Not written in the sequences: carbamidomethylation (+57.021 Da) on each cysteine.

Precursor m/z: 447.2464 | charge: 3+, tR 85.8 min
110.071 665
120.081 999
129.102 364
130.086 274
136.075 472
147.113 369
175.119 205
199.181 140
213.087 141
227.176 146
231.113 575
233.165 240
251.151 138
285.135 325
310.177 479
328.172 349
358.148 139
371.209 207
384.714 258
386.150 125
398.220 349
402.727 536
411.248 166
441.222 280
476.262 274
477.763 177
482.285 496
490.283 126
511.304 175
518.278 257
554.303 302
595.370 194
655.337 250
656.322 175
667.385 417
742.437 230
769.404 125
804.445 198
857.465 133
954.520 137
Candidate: QFLFHLIMYK, almost certain
Mods: none; Chemical formula: C67H98N14O13S; Theoretical neutral mass: 1338.7159 Da; Intensity explained: 73%; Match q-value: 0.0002; Protein match: Myosin-B/C (O00936); Protein positions: 1014-1023; Species: Toxoplasma gondii; Measured neutral mass: 1338.717 Da
Peak annotations:
- immonium H, 110.071
- immonium F, 120.081
- y1-H2O, 129.102
- y1-NH3, 130.086
- immonium Y, 136.075
- y1, 147.113
- LI-CO internal, 199.181
- LI internal, 227.176
- HL internal, 251.151
- FH internal, 285.135
- y2, 310.177
- b5-H2O²⁺, 328.172
- b3-H2O, 371.209
- b6-H2O²⁺, 384.714
- LFH internal, 398.220
- y6²⁺, 402.727
- y3, 441.222
- y7²⁺, 476.262
- LFHL internal, 511.304
- b4-H2O, 518.278
- y4, 554.303
- b5-H2O, 655.337
- b5-NH3, 656.322
- y5, 667.385
- b6-NH3, 769.404
- y6, 804.445

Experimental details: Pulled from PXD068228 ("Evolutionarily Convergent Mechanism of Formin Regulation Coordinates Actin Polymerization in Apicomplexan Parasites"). Derived from Toxoplasma gondii ME49. Protease used: trypsin. The mass spectrometer was Orbitrap Eclipse.